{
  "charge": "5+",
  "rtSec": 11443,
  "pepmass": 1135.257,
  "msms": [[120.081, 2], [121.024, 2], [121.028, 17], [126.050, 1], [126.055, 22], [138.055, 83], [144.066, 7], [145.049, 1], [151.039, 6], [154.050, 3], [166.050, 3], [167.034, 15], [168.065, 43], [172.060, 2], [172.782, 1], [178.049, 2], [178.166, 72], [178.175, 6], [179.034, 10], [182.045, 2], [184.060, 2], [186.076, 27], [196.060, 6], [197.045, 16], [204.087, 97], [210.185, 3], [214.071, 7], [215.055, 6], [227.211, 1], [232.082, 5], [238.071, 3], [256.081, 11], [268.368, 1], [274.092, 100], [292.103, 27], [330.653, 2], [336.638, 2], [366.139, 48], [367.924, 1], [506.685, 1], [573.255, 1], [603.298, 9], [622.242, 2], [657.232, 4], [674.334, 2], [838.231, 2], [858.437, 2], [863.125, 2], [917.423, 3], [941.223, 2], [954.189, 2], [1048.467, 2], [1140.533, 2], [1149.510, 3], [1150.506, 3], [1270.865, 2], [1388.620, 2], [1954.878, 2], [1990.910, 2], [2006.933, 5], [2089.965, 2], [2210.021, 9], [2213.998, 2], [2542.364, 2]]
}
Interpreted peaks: 603.298 (y(5)) | 674.334 (y(6)) | 917.423 (y(8)) | 1048.467 (y(9)) | 1149.510 (y(10)) | 858.437 (b(8)) | 138.055 (oxonium HexNAc fragment) | 144.066 (oxonium HexNAc fragment) | 168.065 (oxonium HexNAc-2H2O) | 186.076 (oxonium HexNAc-H2O) | 204.087 (oxonium HexNAc) | 274.092 (oxonium NeuAc-H2O) | 292.103 (oxonium NeuAc) | 366.139 (oxonium HexHexNAc) | 657.232 (oxonium HexHexNAcNeuAc) | 2006.933 (Y0) | 2210.021 (Y1) | 1150.506 (y(10) 13C)
Candidate: AVISMLNETMNEAPEETK with an N-glycan of about 3664 Da, composition not settled, taking the precursor as the M+1 isotope peak [90%]
Observed mass: 5671.249 Da

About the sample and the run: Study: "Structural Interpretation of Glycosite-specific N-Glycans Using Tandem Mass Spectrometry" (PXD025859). Conditions of this sample: organism: Mus musculus; material: brain; treatment: untreated; extract: C18 desalting, MAX then HILIC glycopeptide enrichment. Protease: trypsin. The instrument was Orbitrap Fusion Lumos, and the fragmentation method was HCD.